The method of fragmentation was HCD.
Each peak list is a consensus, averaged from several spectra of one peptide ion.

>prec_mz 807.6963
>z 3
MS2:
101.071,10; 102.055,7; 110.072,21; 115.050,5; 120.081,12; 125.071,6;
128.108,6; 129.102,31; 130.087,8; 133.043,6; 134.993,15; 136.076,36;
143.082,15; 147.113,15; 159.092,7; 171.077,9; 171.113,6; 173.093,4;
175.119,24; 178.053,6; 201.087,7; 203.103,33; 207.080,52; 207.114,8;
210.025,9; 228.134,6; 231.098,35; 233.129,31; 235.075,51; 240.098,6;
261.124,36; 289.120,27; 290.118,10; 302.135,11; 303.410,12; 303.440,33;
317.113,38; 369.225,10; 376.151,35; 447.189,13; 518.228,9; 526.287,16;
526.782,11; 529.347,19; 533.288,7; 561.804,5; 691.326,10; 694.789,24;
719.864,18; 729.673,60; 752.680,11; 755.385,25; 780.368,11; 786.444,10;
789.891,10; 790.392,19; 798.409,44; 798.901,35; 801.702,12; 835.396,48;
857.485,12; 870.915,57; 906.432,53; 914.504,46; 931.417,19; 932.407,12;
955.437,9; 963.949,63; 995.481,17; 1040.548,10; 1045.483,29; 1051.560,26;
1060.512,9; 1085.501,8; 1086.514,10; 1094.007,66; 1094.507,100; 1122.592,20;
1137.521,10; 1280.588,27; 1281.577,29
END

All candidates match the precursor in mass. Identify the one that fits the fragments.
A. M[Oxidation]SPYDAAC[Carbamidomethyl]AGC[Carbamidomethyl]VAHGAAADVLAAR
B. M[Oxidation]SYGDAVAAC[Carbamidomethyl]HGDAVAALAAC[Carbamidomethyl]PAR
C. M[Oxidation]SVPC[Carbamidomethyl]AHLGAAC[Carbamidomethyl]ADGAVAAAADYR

The answer is A, M[Oxidation]SPYDAAC[Carbamidomethyl]AGC[Carbamidomethyl]VAHGAAADVLAAR.

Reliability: confident, 99%
Fragment ions: imm. H 110.072, imm. C(cam) 133.043, imm. Y 136.076, internal AA 143.082, b2-CH4SO 171.077, internal VA 171.113, y1 175.119, a2 207.080, internal PY-CO 233.129, b2 235.075, internal PY 261.124, internal PYD 376.151, internal PYDA 447.189, internal PYDAA 518.228, y11^2 526.287, y11^2+i 526.782, y5 529.347, y12^2 561.804, y15^2 719.864, y22^3 729.673, y16^2 755.385, y8 786.444, precursor-H2O^3 801.702, y17^2 835.396, y9 857.485, y18^2 870.915, y19^2 906.432, y10 914.504, y20-NH3^2 955.437, y20^2 963.949, y21^2 1045.483, y11 1051.560, y22-NH3^2 1085.501, y22^2 1094.007, y22^2+i 1094.507, y12 1122.592, y23^2 1137.521